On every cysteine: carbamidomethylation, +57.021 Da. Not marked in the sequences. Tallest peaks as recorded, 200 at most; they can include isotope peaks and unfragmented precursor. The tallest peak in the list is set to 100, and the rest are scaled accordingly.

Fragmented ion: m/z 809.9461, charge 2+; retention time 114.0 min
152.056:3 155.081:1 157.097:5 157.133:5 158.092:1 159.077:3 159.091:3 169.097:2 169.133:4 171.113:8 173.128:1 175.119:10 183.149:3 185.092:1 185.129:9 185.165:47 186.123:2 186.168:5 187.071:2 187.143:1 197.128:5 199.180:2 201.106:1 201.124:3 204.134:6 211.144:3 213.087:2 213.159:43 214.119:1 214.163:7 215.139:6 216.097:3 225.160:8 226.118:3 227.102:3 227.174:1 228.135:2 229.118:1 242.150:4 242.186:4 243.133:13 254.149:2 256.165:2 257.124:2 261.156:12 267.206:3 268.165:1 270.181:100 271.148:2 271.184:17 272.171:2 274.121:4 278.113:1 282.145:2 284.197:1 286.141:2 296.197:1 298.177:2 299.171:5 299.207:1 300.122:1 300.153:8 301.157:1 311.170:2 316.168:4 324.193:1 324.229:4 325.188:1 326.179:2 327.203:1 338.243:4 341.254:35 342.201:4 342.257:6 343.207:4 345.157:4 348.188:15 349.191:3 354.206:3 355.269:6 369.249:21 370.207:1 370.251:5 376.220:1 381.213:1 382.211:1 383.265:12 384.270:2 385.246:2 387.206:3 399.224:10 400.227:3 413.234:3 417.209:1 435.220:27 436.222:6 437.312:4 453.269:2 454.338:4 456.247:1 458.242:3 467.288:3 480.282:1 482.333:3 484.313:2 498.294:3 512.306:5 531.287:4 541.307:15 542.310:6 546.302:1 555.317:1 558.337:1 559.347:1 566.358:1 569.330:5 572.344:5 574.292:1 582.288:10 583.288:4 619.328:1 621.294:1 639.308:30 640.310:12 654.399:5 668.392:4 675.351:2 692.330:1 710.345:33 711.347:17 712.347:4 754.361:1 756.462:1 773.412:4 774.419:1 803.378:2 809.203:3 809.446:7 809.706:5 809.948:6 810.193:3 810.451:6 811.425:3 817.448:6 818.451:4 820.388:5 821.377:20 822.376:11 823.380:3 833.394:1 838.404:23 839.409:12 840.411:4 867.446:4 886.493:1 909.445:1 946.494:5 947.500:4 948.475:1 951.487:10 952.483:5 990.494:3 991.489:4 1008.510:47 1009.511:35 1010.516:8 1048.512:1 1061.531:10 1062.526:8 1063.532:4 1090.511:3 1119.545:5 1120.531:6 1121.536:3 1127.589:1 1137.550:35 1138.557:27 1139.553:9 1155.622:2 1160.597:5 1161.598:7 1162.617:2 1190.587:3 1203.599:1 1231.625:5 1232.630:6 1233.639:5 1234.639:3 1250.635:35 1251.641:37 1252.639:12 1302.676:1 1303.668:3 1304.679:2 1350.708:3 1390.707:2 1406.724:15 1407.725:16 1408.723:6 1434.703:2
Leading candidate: VLGVLEGIQAGFSSGGK [99%]
Molecular formula: C72H119N19O23
Source protein: Catalase-peroxidase (katG, Q5LLG6)
Taxon: Ruegeria pomeroyi
Annotated peaks:
204.13 → y2
261.16 → y3
348.19 → y4
435.22 → y5
582.29 → y6
639.31 → y7
710.35 → y8
838.40 → y9
951.49 → y10
1008.51 → y11
1137.55 → y12
1250.64 → y13
675.35 → y14^2
1406.72 → y15
213.16 → b2
270.18 → b3
369.25 → b4
482.33 → b5
668.39 → b7
186.12 → y2-H2O
417.21 → y5-H2O
621.29 → y7-H2O
692.33 → y8-H2O
820.39 → y9-H2O
821.38 → y9-NH3
990.49 → y11-H2O
991.49 → y11-NH3
1119.55 → y12-H2O
1120.53 → y12-NH3
1232.63 → y13-H2O
185.17 → a2
242.19 → a3
341.25 → a4
454.34 → a5
809.95 → precursor^2
157.10 → internal GV
159.08 → internal EG-CO
171.11 → internal LG
187.07 → internal EG
215.14 → internal LE-CO
242.15 → internal IQ
243.13 → internal LE
257.12 → internal QAG
282.15 → internal LEG-H2O
299.17 → internal GIQ
300.15 → internal LEG
324.19 → internal VLE-H2O
342.20 → internal VLE
370.21 → internal GIQA
383.27 → internal LGVL
399.22 → internal GVLE
186.17 → a2 13C
214.16 → b2 13C
271.18 → b3 13C
301.16 → internal LEG 13C
342.26 → a4 13C
349.19 → y4 13C
370.25 → b4 13C
384.27 → internal LGVL 13C
400.23 → internal GVLE 13C
436.22 → y5 13C
583.29 → y6 13C
640.31 → y7 13C
711.35 → y8 13C
712.35 → y8 13C2
810.45 → precursor^2 13C
822.38 → y9-NH3 13C
823.38 → y9-NH3 13C2
839.41 → y9 13C
840.41 → y9 13C2
952.48 → y10 13C
1009.51 → y11 13C
1010.52 → y11 13C2
1121.54 → y12-NH3 13C
1138.56 → y12 13C
1139.55 → y12 13C2
1233.64 → y13-H2O 13C
1234.64 → y13-H2O 13C2
1251.64 → y13 13C
1252.64 → y13 13C2
1407.73 → y15 13C
1408.72 → y15 13C2

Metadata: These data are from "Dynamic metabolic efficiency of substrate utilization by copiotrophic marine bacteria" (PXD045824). Species listed for the study: Alteromonas macleodii and Ruegeria pomeroyi DSS-3. Digest: trypsin. Which instrument? Orbitrap Fusion.